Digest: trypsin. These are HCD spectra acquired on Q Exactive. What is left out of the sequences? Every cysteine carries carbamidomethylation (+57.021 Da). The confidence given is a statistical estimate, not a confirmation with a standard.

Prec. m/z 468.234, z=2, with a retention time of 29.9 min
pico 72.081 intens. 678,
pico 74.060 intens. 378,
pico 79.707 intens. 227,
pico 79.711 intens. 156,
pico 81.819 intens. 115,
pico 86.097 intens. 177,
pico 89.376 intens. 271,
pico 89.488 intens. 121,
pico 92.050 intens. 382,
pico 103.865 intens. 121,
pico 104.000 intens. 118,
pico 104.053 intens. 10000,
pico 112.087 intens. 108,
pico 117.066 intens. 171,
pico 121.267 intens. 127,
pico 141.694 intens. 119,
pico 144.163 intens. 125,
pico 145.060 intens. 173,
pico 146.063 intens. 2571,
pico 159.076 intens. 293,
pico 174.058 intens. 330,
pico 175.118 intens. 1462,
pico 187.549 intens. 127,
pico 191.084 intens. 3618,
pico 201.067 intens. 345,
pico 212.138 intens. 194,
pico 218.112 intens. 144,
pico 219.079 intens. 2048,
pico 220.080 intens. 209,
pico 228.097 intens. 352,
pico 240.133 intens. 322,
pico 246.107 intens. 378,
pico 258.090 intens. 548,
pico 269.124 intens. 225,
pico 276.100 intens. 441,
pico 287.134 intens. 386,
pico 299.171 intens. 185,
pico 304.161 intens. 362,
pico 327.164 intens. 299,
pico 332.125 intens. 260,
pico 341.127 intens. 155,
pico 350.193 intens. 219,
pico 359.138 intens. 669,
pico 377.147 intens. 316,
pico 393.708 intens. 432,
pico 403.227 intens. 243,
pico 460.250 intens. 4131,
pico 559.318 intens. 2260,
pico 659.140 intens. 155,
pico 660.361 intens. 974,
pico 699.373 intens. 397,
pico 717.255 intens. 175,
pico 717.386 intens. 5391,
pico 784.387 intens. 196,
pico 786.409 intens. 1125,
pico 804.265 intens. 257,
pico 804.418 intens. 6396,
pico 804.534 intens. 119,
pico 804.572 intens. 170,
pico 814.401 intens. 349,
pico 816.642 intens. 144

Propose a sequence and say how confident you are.
MSGTVGVER - 0.99

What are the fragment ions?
{"104.053": "Imm-M", "804.418": "y8", "717.386": "y7", "460.250": "y4", "191.084": "a2", "559.318": "y5", "219.079": "b2", "175.118": "y1", "786.409": "y8-18", "660.361": "y6", "72.081": "Imm-V", "359.138": "b4-18", "258.090": "b3-18", "276.100": "b3", "393.708": "y8-18^2", "699.373": "y7-18", "287.134": "y2-17", "74.060": "Imm-T", "246.107": "SGT internal", "304.161": "y2", "228.097": "SGT-18 internal", "201.067": "b2-18", "377.147": "b4", "159.076": "GT internal", "403.227": "y3", "350.193": "y7-18^2", "220.080": "b2 iso1", "145.060": "SG internal", "117.066": "SG-28 internal", "112.087": "Imm-R-17"}

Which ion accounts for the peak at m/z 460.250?
Peak m/z 460.250 -> y4: the last 4 residues (GVER), charge 1+.

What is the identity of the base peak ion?
m/z 104.053: Imm-M, the immonium ion of methionine.